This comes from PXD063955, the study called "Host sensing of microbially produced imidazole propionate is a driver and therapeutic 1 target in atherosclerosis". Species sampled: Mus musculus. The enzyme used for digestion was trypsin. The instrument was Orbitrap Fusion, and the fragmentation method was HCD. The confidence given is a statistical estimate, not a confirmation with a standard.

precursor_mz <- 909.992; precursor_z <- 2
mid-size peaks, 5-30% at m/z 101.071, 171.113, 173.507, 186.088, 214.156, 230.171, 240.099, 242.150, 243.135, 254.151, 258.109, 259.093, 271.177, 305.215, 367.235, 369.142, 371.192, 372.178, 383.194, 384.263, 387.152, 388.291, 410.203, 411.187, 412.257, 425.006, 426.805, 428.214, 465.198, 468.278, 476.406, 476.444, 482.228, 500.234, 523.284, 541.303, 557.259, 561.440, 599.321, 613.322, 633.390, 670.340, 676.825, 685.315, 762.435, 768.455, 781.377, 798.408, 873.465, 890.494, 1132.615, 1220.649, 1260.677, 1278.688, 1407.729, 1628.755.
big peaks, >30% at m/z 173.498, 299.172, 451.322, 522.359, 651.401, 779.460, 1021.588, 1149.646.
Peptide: IGQLEEQLEQEAK[TMTpro] (confidence 99%)
Modified residues: a TMTpro tag on K13 | Formula: C72[13C]7H132N18[15N]2O28 | Calculated mass: 1817.9695 Da | Bonds covered: 10 of 12 | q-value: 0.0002 | Taxon: Mus musculus
Fragment annotation: 451.322 y1+ | 522.359 y2+ | 651.401 y3+ | 779.460 y4+ | 1021.588 y6+ | 1149.646 y7+ | 1278.688 y8+ | 1407.729 y9+ | 171.113 b2+ | 299.172 b3+ | 412.257 b4+ | 541.303 b5+ | 670.340 b6+ | 798.408 b7+ | 633.390 y3-H2O+ | 762.435 y4-NH3+ | 890.494 y5-H2O+ | 1132.615 y7-NH3+ | 1260.677 y8-H2O+ | 523.284 b5-H2O+ | 781.377 b7-NH3+ | 271.177 a3+ | 384.263 a4+ | 186.088 internal GQ | 214.156 internal QL-CO | 240.099 internal EQ-H2O | 242.150 internal QL | 243.135 internal LE | 258.109 internal EQ | 259.093 internal EE | 369.142 internal EEQ-H2O | 371.192 internal QLE | 372.178 internal LEE | 387.152 internal EEQ | 428.214 internal GQLE | 500.234 internal QLEE | 101.071 imm Q | 305.215 whole tag